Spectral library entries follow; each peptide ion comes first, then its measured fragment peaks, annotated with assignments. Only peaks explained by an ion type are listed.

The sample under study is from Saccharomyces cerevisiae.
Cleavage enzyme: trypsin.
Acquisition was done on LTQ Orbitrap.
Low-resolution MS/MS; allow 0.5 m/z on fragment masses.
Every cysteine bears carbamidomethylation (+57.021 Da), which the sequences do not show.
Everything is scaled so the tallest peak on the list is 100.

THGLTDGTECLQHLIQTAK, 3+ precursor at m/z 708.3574
239.2  10 b2
296.3  4 b3
409.2  5 b4
447.3  4 y4
593.4  16 b11 2+
606.6  10 y10 2+
625.5  6 b6
673.5  8 y6
674.9  19 y18 3+
682.3  45 b7
750.2  28 y13 2+
782.4  4 b14 2+
807.5  5 y14 2+
810.6  6 y7
839.2  6 b15 2+
858.0  21 y15 2+
903.1  6 b16 2+
914.8  16 y16 2+
934.3  23 y17-H2O 2+
938.6  4 y8
943.1  100 y17 2+
989.0  6 b18 2+
ID confidence: firm